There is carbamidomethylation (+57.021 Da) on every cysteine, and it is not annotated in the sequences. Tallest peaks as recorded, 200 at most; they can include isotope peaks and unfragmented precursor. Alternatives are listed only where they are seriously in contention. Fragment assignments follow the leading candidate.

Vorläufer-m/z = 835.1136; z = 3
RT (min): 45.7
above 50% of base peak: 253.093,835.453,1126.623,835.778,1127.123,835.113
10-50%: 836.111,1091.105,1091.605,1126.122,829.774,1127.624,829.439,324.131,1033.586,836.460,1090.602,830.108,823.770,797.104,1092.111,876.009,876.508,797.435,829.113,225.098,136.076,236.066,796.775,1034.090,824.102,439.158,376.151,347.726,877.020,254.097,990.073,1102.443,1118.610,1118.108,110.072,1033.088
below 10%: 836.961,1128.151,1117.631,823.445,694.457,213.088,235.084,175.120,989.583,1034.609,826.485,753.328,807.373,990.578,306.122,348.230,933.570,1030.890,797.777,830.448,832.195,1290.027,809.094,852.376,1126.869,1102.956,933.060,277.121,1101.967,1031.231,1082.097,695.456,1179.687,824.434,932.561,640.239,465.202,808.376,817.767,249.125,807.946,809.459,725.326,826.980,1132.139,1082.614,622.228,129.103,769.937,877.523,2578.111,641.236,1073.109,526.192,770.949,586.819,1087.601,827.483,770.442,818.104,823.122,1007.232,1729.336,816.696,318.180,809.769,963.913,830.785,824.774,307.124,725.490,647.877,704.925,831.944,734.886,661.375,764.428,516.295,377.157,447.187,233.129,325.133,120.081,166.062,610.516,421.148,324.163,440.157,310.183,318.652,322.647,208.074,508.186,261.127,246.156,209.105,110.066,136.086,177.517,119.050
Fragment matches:
110.07: immonium H
175.12: y(1)
209.11: internal HA
225.10: a(2)
235.08: b(2)-H2O
253.09: b(2)
254.10: b(2) isotope
306.12: b(3)-H2O
307.12: b(3)-H2O isotope
324.13: b(3)
325.13: b(3) isotope
347.73: y(5)²⁺
348.23: y(5)²⁺ isotope
421.15: b(4)-H2O
439.16: b(4)
440.16: b(4) isotope
508.19: b(5)-H2O
526.19: b(5)
622.23: b(6)-H2O
640.24: b(6)
647.88: y(11)²⁺
694.46: y(5)
695.46: y(5) isotope
725.33: a(7)
753.33: b(7)
769.94: y(13)²⁺
770.44: y(13)²⁺ isotope
770.95: y(13)²⁺ 2nd isotope
796.78: y(21)³⁺
797.10: y(21)³⁺ isotope
797.44: y(21)³⁺ 2nd isotope
797.78: y(21)³⁺ 3rd isotope
809.46: y(6)
826.49: y(14)²⁺
826.98: y(14)²⁺ isotope
827.48: y(14)²⁺ 2nd isotope
829.11: precursor-H2O³⁺
829.44: precursor-NH3³⁺
829.77: precursor-NH3³⁺ isotope
830.11: precursor-NH3³⁺ 2nd isotope
830.45: precursor-NH3³⁺ 3rd isotope
835.11: precursor³⁺
835.45: precursor³⁺ isotope
852.38: b(8)
876.01: y(15)²⁺
876.51: y(15)²⁺ isotope
932.56: y(16)²⁺
933.06: y(16)²⁺ isotope
989.58: y(17)²⁺
1033.09: y(18)²⁺
1082.10: y(19)-NH3²⁺
1090.60: y(19)²⁺
1091.11: y(19)²⁺ isotope
1091.61: y(19)²⁺ 2nd isotope
1092.11: y(19)²⁺ 3rd isotope
1117.63: y(20)-NH3²⁺
1126.12: y(20)²⁺
1126.62: y(20)²⁺ isotope
1127.12: y(20)²⁺ 2nd isotope
1127.62: y(20)²⁺ 3rd isotope
Best hit: DHADSNIVIMLVGNKSDLRHLR
Confidence: confident
Calculated mass: 2502.3125 Da
Mass error: +2.6 ppm
Explained intensity: 66%
Bond coverage: 13 of 21
Observed mass: 2502.319 Da

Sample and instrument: The sample is from Homo sapiens. Cleavage enzyme: trypsin. Note that fragmentation was by HCD.